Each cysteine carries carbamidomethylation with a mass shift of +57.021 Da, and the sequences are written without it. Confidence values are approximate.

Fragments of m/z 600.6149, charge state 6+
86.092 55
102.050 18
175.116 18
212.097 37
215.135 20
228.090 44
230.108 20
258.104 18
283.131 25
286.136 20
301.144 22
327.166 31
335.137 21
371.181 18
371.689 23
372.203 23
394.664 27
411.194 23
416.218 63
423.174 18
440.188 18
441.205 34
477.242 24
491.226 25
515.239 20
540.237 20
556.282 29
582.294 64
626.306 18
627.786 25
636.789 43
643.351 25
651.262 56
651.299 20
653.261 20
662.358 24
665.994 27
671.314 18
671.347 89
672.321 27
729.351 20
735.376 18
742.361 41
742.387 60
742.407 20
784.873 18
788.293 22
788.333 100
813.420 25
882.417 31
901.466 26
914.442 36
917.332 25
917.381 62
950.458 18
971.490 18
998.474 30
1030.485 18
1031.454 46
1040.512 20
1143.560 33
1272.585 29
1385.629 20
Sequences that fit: {"RSTAPSAAASASASAAASSPAGGGAEALELLEHCGVCR": "probable, 90%"}
Modifications: only the fixed ones
Elemental formula: C145H240N48O55S2
Error: -12.3 ppm
Explained intensity: 52%
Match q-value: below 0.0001
Protein's organism: Homo sapiens
Precursor neutral mass: 3597.646 Da
Order not fixed by the main ion series: R1-A4, P5-A7, S10-A11, S12-S19, P20-A21, G22-L28, C34-C37
Peak labels: 175.12 is y1 +R, 651.26 is y5, 788.33 is y6 +H, 394.66 is y6²⁺, 917.38 is y7 +E, 1143.56 is y9 +LL, 1272.59 is y10 +E, 636.79 is y10²⁺, 914.44 is y17²⁺, 998.47 is y19²⁺ +PA, 665.99 is y19³⁺, 416.22 is b4, 671.35 is b7 +PSA, 742.39 is b8 +A, 371.69 is b8²⁺, 813.42 is b9 +A, 971.49 is b11 +SA, 627.79 is y10-H2O²⁺, 784.87 is y13-NH3²⁺, 582.29 is b6-H2O, 327.17 is b7-H2O²⁺, 477.24 is b11-H2O²⁺, 1040.51 is b12-H2O, 556.28 is b13-H2O²⁺, 671.31 is b16-NH3²⁺, 643.35 is a7

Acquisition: The sample was prepared from Homo sapiens. The peptides come from proteins digested with trypsin. Instrument = TripleTOF 5600.